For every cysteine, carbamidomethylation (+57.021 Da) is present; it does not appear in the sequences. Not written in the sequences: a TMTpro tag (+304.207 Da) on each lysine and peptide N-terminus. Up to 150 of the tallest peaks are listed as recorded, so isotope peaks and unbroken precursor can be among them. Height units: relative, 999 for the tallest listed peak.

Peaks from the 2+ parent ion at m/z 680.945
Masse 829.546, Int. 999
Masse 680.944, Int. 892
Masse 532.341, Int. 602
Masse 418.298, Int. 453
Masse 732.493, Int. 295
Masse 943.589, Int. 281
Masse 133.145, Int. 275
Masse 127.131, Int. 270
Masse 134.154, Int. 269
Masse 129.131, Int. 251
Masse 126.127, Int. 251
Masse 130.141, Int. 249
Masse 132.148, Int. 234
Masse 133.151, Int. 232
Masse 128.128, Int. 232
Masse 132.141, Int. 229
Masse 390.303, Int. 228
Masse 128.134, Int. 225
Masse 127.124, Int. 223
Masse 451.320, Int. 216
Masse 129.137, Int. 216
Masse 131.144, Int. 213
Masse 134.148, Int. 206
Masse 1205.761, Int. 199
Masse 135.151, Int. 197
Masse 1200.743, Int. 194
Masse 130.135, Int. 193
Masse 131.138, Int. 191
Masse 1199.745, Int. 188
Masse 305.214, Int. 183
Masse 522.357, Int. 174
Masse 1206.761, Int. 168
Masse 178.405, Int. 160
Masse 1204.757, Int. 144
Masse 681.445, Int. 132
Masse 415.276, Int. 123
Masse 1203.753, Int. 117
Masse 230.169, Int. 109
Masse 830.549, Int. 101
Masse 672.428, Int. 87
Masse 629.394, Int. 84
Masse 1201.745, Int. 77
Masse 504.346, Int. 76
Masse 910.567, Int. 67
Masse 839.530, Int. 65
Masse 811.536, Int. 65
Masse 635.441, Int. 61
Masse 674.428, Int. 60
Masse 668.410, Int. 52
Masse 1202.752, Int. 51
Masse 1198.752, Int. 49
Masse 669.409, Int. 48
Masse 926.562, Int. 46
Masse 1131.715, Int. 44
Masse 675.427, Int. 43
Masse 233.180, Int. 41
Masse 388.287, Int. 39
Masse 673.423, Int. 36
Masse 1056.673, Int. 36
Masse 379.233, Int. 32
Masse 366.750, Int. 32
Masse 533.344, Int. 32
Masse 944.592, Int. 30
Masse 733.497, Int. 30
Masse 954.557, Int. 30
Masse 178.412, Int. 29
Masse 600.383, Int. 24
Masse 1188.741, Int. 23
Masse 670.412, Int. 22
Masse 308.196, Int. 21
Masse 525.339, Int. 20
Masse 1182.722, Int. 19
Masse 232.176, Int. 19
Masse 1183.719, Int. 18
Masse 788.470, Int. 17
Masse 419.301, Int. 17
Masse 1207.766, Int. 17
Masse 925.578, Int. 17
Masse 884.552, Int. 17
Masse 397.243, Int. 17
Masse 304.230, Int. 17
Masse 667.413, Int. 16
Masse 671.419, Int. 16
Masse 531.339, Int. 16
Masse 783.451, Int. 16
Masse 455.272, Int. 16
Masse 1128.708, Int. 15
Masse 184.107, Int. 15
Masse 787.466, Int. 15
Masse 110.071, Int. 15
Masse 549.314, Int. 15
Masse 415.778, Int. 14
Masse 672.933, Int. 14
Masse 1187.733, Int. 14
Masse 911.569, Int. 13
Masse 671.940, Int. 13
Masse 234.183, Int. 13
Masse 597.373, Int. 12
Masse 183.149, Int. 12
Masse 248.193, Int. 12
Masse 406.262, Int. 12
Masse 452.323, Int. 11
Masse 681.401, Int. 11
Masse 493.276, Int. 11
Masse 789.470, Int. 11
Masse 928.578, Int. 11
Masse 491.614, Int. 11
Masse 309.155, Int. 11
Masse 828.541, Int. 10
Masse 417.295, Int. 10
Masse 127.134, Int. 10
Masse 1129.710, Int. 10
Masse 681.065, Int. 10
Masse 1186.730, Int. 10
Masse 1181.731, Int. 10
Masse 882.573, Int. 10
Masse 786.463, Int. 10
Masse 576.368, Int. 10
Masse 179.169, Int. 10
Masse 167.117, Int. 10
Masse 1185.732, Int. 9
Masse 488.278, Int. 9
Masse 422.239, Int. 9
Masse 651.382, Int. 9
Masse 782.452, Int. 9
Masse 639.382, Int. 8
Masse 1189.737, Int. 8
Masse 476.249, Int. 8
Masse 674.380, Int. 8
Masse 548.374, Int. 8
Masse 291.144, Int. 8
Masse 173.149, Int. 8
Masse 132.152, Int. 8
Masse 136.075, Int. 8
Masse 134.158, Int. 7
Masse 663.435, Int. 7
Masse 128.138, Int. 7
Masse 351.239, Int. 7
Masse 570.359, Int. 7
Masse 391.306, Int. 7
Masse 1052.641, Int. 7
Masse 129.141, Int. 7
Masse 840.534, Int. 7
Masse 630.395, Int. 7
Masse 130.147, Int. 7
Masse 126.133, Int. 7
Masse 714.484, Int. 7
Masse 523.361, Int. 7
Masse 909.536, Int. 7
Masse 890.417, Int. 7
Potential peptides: {"INPPIAK": 0.90, "INPPLAK": 0.05}
Modifications: only the fixed ones | Chemical formula: C51[13C]14H111N11[15N]4O15 | Neutral mass: 1359.875 Da | Termini: one end was not made by the enzyme | Residues whose order the peaks leave open: none
Fragment assignments for the leading candidate:
* 126.127 = reporter
* 126.133 = reporter
* 127.124 = reporter
* 127.131 = reporter
* 127.134 = reporter
* 128.128 = reporter
* 128.134 = reporter
* 128.138 = reporter
* 129.131 = reporter
* 129.137 = reporter
* 129.141 = reporter
* 130.135 = reporter
* 130.141 = reporter
* 130.147 = reporter
* 131.138 = reporter
* 131.144 = reporter
* 132.141 = reporter
* 132.148 = reporter
* 132.152 = reporter
* 133.145 = reporter
* 133.151 = reporter
* 134.148 = reporter
* 134.154 = reporter
* 134.158 = reporter
* 135.151 = reporter
* 305.214 = cleaved tag
* 308.196 = internal-PPI
* 309.155 = internal-NPP
* 366.750 = y4 2+
* 379.233 = internal-PPIA
* 390.303 = a1
* 391.306 = a1 isotope
* 415.276 = y5 2+
* 415.778 = y5 2+ isotope
* 418.298 = b1
* 419.301 = b1 isotope
* 422.239 = internal-NPPI
* 451.320 = y1
* 452.323 = y1 isotope
* 504.346 = a2
* 522.357 = y2
* 523.361 = y2 isotope
* 532.341 = b2
* 533.344 = b2 isotope
* 629.394 = b3
* 630.395 = b3 isotope
* 635.441 = y3
* 671.940 = parent-H2O 2+
* 672.428 = parent-NH3 2+
* 672.933 = parent-NH3 2+ isotope
* 680.944 = parent 2+
* 681.445 = parent 2+ isotope
* 714.484 = y4-H2O
* 732.493 = y4
* 733.497 = y4 isotope
* 811.536 = a5
* 829.546 = y5
* 830.549 = y5 isotope
* 839.530 = b5
* 840.534 = b5 isotope
* 882.573 = a6
* 910.567 = b6
* 911.569 = b6 isotope
* 926.562 = y6-NH3
* 943.589 = y6
* 944.592 = y6 isotope

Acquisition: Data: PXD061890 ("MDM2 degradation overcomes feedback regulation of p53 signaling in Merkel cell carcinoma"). Derived from Homo sapiens. Protease for the digest: trypsin. Tandem mass spectra were obtained on Orbitrap Fusion Lumos by means of HCD fragmentation.